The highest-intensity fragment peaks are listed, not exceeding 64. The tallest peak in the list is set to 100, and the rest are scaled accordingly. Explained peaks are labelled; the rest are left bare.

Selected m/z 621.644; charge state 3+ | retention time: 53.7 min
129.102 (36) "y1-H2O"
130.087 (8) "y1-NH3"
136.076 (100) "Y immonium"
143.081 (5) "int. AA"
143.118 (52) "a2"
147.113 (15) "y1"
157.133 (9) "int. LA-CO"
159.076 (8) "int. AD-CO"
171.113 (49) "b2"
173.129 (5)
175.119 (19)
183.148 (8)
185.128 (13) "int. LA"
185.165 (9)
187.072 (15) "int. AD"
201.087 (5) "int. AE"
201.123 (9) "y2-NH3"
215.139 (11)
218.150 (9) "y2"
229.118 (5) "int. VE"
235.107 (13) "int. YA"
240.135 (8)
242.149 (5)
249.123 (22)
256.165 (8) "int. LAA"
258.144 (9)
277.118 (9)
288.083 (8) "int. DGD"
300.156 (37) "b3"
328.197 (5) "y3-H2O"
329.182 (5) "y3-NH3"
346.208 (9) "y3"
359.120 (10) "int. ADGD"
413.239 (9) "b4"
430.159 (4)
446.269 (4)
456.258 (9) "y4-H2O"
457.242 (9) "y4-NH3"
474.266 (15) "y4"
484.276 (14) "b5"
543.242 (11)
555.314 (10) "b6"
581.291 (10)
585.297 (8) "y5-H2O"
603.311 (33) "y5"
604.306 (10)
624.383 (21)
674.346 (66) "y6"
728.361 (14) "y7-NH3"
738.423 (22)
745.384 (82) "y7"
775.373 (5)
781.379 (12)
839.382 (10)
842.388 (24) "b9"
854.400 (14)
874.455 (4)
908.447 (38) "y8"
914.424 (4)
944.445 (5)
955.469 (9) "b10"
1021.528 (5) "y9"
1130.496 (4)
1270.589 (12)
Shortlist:
* AVELAADGDLYAAEQQAK (99%)
Calculated monoisotopic mass: 1861.9058 Da | Explained intensity: 75% | Cleavages seen: 14 of 17 | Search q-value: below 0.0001 | Source protein: SPFH domain, Band 7 family protein (Pden_0057, A1AY30) | Position in protein: 205-222 | Precursor neutral mass: 1861.910 Da | Stretches of unproven order: A1-V2, D7-D9

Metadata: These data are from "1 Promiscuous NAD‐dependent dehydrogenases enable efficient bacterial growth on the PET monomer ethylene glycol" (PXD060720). Species sampled: Paracoccus denitrificans SD1. Experimental condition: material: cells. Proteins were cut into peptides with trypsin. Run on Orbitrap Exploris 480, fragmented with HCD.